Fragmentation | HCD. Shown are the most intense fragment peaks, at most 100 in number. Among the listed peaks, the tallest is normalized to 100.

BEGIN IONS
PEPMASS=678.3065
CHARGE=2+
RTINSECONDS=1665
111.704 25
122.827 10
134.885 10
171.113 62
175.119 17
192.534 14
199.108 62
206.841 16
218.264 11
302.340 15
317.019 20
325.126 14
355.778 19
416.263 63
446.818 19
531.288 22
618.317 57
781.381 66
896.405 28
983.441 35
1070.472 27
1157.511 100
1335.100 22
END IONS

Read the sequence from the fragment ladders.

Precursor m/z 678.3065 at 2+ works out to 1354.598 Da neutral mass.

y series read C-terminus first; origin at water plus a proton (19.018):
y1 175.119: +156.101 = R
y3 416.263: +241.144 = possibly L/I + Q
y4 531.288: +115.025 = D
y5 618.317: +87.029 = S
y6 781.381: +163.064 = Y
y7 896.405: +115.024 = D
y8 983.441: +87.036 = S
y9 1070.472: +87.031 = S
y10 1157.511: +87.039 = S
From the end of the y ladder to the whole peptide (MH+): 198.09 = possibly P + T

Sequence with mass gaps: [gap 198.09]SSSDYSD[gap 241.144]R.

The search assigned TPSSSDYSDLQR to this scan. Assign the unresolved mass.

The gap of 198.09 is TP, calculated 198.100.
The gap of 241.144 is LQ, calculated 241.143.
Total: 1354.600 Da calculated, 1354.598 Da from the precursor.

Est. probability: 99%
Labelled peaks:
171.113: a2+
175.119: y1+
199.108: b2+
416.263: y3+
531.288: y4+
618.317: y5+
781.381: y6+
896.405: y7+
983.441: y8+
1070.472: y9+
1157.511: y10+